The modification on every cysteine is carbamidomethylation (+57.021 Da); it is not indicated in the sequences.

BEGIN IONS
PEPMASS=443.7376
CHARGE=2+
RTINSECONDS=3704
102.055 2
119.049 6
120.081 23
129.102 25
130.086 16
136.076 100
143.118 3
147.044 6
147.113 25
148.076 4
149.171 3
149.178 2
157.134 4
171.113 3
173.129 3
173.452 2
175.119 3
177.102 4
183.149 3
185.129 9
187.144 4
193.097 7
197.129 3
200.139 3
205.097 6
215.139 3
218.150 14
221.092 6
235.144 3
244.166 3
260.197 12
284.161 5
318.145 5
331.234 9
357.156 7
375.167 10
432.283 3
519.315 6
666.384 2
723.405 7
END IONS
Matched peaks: 147.11 [y1 +K] | 218.15 [y2 +A] | 331.23 [y3 +I] | 432.28 [y4 +T] | 519.32 [y5 +S] | 666.38 [y6 +F] | 723.41 [y7 +G] | 221.09 [b2 +YG] | 129.10 [y1-H2O] | 130.09 [y1-NH3] | 200.14 [y2-H2O] | 193.10 [a2] | 157.13 [int(IA-CO)] | 177.10 [int(GF-CO)] | 185.13 [int(IA)] | 187.14 [int(TI-CO)] | 197.13 [int(TI-H2O)] | 205.10 [int(GF)] | 215.14 [int(TI)] | 120.08 [imm. F] | 136.08 [imm. Y]
Ranking: {"YGFSTIAK": "99%"}
Modified residues: none
Elemental formula: C42H63N9O12
Share of listed intensity explained: 76%
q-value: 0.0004
Organism: Fusobacterium nucleatum
Observed mass: 885.461 Da
Residues the ladder does not order: none

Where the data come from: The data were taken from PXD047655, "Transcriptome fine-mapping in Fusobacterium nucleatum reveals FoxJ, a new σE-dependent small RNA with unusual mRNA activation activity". The specimen is from Fusobacterium nucleatum subsp. nucleatum ATCC 23726. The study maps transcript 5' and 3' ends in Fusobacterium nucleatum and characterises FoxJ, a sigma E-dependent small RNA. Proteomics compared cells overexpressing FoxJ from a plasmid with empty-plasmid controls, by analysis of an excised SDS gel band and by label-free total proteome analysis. Recorded for this sample: strain: ATCC 23726; material: cells; genome: NZ_CP028109.1. Digestion: trypsin. Fragmentation by HCD; spectra measured on Orbitrap Fusion.